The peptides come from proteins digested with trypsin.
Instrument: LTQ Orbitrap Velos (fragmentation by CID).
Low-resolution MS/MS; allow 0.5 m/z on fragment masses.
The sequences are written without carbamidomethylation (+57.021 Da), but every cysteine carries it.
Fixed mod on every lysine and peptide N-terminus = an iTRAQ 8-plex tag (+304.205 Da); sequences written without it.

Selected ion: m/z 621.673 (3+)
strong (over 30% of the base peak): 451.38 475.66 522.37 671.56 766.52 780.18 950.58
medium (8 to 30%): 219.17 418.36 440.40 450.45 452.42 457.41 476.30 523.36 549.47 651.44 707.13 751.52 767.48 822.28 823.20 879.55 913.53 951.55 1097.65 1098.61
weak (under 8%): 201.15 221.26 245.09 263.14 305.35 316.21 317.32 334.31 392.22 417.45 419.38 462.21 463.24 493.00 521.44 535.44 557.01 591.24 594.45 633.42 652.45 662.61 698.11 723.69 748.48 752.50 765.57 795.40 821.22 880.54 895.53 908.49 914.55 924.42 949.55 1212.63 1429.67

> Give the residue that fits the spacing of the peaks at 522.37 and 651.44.
Gap: 129.07 | Match: glutamate (E) | Residue mass: 129.04

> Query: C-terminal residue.
K, that is, lysine.

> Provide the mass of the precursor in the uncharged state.
Neutral mass: 1861.997 Da; formula: (m/z − 1.00728) × 3.

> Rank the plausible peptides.
- LGFEQAFDEAK	99%

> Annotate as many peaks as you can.
y1 at 451.38 | y2 at 522.37 | b6^2 at 475.66 | b6 at 950.58 | b9^2 at 671.56 | y4 at 766.52 | b1 at 418.36 | b7 at 1097.65 | b10^2 at 707.13 | b5 at 879.55 | y3 at 651.44 | b6 isotope at 951.55 | y5 at 913.53 | b7^2 at 549.47 | b7 isotope at 1098.61 | b4 at 751.52 | b5^2 at 440.40 | y1 isotope at 452.42 | y5^2 or b2-H2O at 457.41 | y4 isotope at 767.48 | y2 isotope at 523.36 | b5 isotope at 880.54 | y4-H2O at 748.48 | y5 isotope at 914.55 | y3 isotope at 652.45 | y5-H2O at 895.53 | y3-H2O at 633.42 | b8 at 1212.63 | y7^2 at 557.01 | y6^2 at 493.00 | b4 isotope at 752.50 | b1 isotope at 419.38 | y10^2 at 723.69 | a3 at 594.45

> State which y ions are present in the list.
y1, y2, y3, y4, y5, y6, y7 and y10.

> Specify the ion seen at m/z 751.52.
m/z 751.52, ion b4, the first 4 residues (LGFE), charge 1+.